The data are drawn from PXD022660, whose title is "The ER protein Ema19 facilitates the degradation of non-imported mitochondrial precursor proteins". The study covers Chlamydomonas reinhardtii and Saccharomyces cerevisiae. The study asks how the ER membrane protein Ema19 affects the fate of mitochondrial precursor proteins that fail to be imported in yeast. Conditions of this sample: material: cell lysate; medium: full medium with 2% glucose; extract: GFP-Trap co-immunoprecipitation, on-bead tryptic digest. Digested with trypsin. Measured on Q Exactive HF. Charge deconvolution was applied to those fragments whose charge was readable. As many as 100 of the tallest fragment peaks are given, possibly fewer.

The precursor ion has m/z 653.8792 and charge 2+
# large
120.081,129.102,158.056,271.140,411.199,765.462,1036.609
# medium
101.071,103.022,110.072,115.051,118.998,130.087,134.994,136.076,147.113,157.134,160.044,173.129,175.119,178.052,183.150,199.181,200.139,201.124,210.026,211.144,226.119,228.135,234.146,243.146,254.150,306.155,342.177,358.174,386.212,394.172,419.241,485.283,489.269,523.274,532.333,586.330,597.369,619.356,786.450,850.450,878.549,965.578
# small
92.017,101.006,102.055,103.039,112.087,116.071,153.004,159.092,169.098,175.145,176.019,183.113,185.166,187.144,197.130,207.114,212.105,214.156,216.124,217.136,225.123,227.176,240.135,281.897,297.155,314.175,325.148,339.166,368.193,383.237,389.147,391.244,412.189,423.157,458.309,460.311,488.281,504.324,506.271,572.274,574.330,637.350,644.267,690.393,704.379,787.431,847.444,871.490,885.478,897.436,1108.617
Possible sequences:
1. [Carbamyl]-NIASIPAHLISK | 90%
Mods: carbamylation on the N-terminus
Mass error: +2.6 ppm
Cleavages seen: 9 of 11
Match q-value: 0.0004
Protein match: ATP-dependent permease PDR12 (PDR12, Q02785)
Protein positions: 140-151
Organism: Saccharomyces cerevisiae
Neutral mass: 1305.744 Da
Order taken from the database: P6-A7
Ion assignments: 110.072 [imm H], 129.102 [y1-H2O], 130.087 [y1-NH3], 147.113 [y1], 158.056 [b1], 234.146 [y2], 243.146 [a2], 271.140 [b2], 306.155 [PAH internal], 325.148 [b3-NH3], 342.177 [b3], 383.237 [y7^2+], 411.199 [b4-H2O], 412.189 [b4-NH3], 419.241 [IPAH internal], 460.311 [y4], 597.369 [y5], 619.356 [PAHLIS internal], 765.462 [y7], 847.444 [b8], 878.549 [y8], 965.578 [y9], 1036.609 [y10]